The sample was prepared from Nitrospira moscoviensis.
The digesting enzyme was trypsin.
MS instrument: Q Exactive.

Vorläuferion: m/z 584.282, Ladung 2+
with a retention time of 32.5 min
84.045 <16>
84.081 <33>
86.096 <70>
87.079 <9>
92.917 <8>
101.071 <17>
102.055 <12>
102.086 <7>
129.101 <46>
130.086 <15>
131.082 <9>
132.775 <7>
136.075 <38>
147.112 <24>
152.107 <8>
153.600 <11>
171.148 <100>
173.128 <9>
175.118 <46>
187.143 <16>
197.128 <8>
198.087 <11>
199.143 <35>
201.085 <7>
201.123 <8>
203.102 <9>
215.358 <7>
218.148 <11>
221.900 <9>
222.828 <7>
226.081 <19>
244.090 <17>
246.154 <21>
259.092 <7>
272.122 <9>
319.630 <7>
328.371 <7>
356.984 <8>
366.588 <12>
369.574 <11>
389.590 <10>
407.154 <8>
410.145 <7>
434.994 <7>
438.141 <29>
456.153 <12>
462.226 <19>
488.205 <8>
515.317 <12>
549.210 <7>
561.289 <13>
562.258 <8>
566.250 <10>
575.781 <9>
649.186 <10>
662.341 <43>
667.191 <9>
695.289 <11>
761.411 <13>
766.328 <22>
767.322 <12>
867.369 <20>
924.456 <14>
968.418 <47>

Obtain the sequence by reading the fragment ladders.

Charge 2+ and m/z 584.282 put the neutral mass of the precursor at 1166.549 Da.

Starting from water plus a proton (19.018), the y series reads from the C-terminus:
y1 175.118: +156.100 = R
y2 246.154: +71.036 = A
y4 462.226: +216.072 = a gap consistent with D + T, or E + S
y5 561.289: +99.063 = V
y6 662.341: +101.052 = T
y7 761.411: +99.070 = V
y8 924.456: +163.045 = Y
Gap between the last y ion and the whole peptide (MH+): 243.10 = a gap consistent with D + Q, or E + N, or G + W

b ladder, read from the N-terminal end, beginning with a proton (1.007):
b2 244.090: +243.083 = a gap consistent with D + Q, or E + N, or G + W
b3 407.154: +163.064 = Y

Combined: <243.083>YVTV<216.072>AR. These steps give only the mass of each gap.

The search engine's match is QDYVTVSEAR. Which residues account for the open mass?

QD weighs 243.086, for the gap of 243.083.
SE weighs 216.075, for the gap of 216.072.
Calculated mass 1166.557 Da; observed 1166.549 Da.

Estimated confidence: 0.99
Identified fragments:
84.05,imm. E-H2O
101.07,a1
102.06,imm. E
136.08,imm. Y
175.12,y1
226.08,b2-H2O
244.09,b2
246.15,y2
407.15,b3
462.23,y4
488.21,b4-H2O
561.29,y5
662.34,y6
761.41,y7
924.46,y8